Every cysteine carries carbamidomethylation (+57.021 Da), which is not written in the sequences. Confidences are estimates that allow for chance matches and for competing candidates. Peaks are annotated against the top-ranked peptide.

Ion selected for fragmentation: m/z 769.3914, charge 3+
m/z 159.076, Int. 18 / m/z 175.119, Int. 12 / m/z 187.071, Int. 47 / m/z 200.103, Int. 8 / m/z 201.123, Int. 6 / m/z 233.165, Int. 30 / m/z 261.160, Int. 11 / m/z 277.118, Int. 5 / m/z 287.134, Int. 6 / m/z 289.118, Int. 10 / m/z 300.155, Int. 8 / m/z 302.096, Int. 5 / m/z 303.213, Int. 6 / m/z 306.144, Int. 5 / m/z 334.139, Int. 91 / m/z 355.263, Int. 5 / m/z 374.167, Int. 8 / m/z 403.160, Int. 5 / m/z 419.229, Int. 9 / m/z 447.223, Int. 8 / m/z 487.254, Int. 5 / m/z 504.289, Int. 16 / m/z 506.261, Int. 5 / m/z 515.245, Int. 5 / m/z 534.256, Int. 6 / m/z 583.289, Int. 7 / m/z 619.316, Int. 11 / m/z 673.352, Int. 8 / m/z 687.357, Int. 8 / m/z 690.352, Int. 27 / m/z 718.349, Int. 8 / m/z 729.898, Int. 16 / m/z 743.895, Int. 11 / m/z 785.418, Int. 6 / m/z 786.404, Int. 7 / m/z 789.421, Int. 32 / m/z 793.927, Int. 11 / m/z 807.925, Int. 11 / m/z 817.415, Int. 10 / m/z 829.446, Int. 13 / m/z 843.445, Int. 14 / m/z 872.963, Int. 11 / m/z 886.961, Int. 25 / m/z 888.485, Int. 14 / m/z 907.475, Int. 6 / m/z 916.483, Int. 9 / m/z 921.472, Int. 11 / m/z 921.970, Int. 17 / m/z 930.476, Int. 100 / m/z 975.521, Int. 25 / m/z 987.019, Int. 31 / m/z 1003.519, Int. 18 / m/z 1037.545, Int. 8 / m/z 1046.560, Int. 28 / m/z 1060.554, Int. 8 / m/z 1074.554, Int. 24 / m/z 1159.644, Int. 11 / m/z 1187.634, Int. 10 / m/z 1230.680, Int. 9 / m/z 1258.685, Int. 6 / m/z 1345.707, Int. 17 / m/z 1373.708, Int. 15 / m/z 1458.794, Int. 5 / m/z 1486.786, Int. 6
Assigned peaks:
175.119  y1
303.213  y2
504.289  y4
930.476  y18++
987.019  y19++
187.071  b2
334.139  b3
447.223  b4
534.256  b5
786.404  y7-NH3
159.076  a2
306.144  a3
419.229  a4
506.261  a5
201.123  internal LS
233.165  internal FL-CO
261.160  internal FL
277.118  internal EF
300.155  internal IDA
Likeliest peptide: GEFLSPGQIDALGAM(+15.99)VAESNKR (25%); alternatively GEFLSP(+15.99)GQIDALGAMVAESNKR (10%)
Same sequence; the site is what is uncertain.

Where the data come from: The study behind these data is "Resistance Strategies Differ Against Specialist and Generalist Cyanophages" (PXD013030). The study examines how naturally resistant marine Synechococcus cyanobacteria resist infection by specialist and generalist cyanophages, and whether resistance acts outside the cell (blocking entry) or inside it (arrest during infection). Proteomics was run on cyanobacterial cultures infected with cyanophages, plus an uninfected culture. Conditions of this sample: organism: Synechococcus; treatment: cyanophage infection. Enzymatic digestion was performed using trypsin. The spectra come from Q Exactive, and fragmentation was by HCD.